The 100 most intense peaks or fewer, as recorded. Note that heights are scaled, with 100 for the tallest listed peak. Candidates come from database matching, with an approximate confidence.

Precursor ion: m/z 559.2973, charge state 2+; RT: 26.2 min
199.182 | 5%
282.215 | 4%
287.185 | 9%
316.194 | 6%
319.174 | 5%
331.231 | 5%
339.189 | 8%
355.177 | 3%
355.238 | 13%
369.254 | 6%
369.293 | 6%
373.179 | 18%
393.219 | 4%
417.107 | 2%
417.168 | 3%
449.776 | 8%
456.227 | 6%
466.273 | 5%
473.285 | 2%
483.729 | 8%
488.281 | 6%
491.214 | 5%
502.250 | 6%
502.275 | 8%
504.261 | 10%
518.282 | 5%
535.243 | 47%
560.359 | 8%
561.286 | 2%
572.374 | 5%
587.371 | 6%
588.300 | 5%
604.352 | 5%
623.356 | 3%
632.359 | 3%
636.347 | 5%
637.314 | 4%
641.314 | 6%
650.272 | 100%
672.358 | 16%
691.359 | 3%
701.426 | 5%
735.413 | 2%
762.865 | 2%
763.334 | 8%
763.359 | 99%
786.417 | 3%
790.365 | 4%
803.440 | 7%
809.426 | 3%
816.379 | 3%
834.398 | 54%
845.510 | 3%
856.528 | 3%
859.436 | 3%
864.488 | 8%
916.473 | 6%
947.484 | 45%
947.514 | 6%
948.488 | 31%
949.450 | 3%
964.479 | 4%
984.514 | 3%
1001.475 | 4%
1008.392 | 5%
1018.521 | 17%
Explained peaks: 319.174 = y3 +GSR, 535.243 = y5 +TN(+0.98), 650.272 = y6 +D, 763.359 = y7 +L, 834.398 = y8 +A, 947.484 = y9 +L, 1018.521 = y10 +A, 355.238 = b4, 417.168 = y4-NH3, 373.179 = y7-H2O 2+, 816.379 = y8-H2O, 369.254 = ALAL internal, 948.488 = y9 13C
Assignment: VALALDTN(+0.98)GSR, 0.98
Mods: deamidation on N8
Theoretical neutral mass: 1116.5775 Da
Precursor error: +2.3 ppm
Explained intensity: 62%
Cleavages seen: 7 of 10
From protein: Translocation and assembly module TamB C-terminal domain-containing protein (BruAb1_0049, Q57FW7)
Residues: 268-278
Protein's organism: Brucella abortus

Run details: Organism of origin: Brucella abortus. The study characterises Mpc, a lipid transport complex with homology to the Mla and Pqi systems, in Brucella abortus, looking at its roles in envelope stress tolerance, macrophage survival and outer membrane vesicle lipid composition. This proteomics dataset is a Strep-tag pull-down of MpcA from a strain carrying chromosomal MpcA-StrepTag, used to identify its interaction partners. Recorded for this sample: material: cell lysate; extract: Strep-tag affinity pull-down of MpcA (MagStrep XT beads). Digestion protease: trypsin. Instrument used: timsTOF Pro.